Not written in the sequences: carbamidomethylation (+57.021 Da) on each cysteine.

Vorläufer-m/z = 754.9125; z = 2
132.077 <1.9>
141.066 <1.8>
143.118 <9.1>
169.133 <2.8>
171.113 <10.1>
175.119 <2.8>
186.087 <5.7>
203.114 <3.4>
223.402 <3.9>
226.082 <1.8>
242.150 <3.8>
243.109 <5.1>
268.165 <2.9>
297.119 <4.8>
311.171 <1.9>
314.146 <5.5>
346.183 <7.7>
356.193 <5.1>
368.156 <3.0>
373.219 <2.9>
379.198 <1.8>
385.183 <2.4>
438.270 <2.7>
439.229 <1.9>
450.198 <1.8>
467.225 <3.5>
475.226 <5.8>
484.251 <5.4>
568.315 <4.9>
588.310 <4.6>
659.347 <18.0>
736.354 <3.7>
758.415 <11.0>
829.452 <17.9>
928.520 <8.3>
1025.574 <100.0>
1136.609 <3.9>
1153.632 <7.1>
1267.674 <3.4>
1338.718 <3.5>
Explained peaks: y11 1025.574, y7 659.347, y9 829.452, y8 758.415, b2 171.113, a2 143.118, y10 928.520, y4 346.183, y12 1153.632, y5 475.226, internal AN 186.087, internal ANQ 314.146, b5 484.251, b4 356.193, internal NQ 243.109, y12-H2O++ 568.315, y6 588.310, y12-NH3 1136.609, b3 242.150, y14 1338.718, b5-NH3 467.225, y13 1267.674, internal PVA 268.165, y1 175.119, internal PVAVA 438.270, internal NQPV 439.229
Match: AVANQPVAVAIEGGGR
Confidence: very high
Modifications: none
Chemical formula: C64H109N21O21
Calculated monoisotopic mass: 1507.8107 Da
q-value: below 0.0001
Protein match: Cysteine proteinase RD21a (KK1_030013, A0A151S0H6)
Observed mass: 1507.810 Da

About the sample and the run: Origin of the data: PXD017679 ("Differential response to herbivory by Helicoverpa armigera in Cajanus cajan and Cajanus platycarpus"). The sample was sourced from Cajanus cajan. Recorded for this sample: material: leaf. The protein sample was treated with trypsin for digestion. Acquisition was done on Q Exactive HF.